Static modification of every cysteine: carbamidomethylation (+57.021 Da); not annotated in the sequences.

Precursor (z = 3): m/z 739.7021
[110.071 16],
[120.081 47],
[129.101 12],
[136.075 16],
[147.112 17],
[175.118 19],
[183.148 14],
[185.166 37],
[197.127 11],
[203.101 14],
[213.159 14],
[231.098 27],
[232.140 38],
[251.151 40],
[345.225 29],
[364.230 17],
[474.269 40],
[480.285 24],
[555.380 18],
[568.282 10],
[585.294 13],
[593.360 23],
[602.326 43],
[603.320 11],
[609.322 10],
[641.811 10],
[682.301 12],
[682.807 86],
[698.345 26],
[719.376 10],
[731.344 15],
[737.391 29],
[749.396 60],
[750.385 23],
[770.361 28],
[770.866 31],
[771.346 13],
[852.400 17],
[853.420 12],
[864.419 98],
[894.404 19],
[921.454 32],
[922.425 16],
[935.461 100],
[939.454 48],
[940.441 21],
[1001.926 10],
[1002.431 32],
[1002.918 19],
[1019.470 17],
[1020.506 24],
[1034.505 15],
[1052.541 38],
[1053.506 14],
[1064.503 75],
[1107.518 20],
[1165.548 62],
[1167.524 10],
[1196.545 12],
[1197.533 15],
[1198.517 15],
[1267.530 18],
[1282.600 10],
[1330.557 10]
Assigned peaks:
mz,ion
110.071,immonium H
120.081,immonium F
175.118,y1
203.101,internal TE-CO
231.098,internal TE
232.140,y2
251.151,b2
345.225,y3
364.230,b3
474.269,y4
585.294,y5-NH3
602.326,y5
641.811,b12^2
719.376,b7-H2O
737.391,b7
749.396,y6
864.419,y7
921.454,b9-H2O
922.425,b9-NH3
935.461,y8
939.454,b9
1052.541,b10
1064.503,y9
1165.548,y10
Suggested sequence: LHLGSTQDSLTEADFQELGR
Chance of being right: 0.99
PTMs: none | Formula: C94H149N27O35 | Error: +6.1 ppm | Share of listed intensity explained: 55% | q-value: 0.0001 | Protein's organism: Mus musculus | Observed mass: 2216.084 Da

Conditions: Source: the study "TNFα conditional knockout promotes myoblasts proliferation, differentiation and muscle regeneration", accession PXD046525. This sample is of Mus musculus origin. The study asks how loss of TNFα in muscle affects myoblast differentiation and which proteins in the TNFα pathway change. Primary myoblasts from floxed control and TNFα conditional knockout mice were differentiated for 2 days, and their nuclear and cytoplasmic proteins were profiled separately. Experimental condition: material: primary myoblasts; genotype: floxed control (Tnf flox); time: 2 days differentiation; extract: cytoplasmic protein fraction. Peptides were produced with trypsin as the protease. Data were collected with HCD fragmentation on Orbitrap Exploris 480.